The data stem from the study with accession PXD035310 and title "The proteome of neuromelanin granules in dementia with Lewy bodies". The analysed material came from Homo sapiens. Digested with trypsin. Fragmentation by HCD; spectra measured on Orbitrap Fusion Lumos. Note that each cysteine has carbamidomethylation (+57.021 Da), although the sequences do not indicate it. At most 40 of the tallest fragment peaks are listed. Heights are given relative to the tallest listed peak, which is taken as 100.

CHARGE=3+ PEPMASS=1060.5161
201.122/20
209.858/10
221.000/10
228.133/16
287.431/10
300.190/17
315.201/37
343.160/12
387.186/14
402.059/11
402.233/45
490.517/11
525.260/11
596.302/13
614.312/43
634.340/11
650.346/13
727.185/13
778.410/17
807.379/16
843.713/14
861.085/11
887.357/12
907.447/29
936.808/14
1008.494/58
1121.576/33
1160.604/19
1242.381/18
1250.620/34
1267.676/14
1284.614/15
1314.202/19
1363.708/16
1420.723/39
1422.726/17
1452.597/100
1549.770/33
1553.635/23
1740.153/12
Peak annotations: 201.122 b2 | 228.133 int VQ | 300.190 b3 | 315.201 y3 | 343.160 int VQD | 402.233 y4 | 525.260 b5-H2O | 596.302 b6-H2O | 614.312 b6 | 650.346 y6 | 778.410 y7 | 907.447 y8 | 1008.494 y9 | 1121.576 y10 | 1250.620 y11 | 1363.708 y12 | 1420.723 y13 | 1549.770 y14
Best match: SLVQDAPLSDCTETIEGLELTEQTFSPAK, probability 99%
Formula: C136H219N33O52S | Explained intensity: 55% | Bond coverage: 14 of 28 | Protein: Isoform 4 of Alpha-adducin (ADD1, P35611-4) | Location: 532-560 | Neutral mass: 3178.526 Da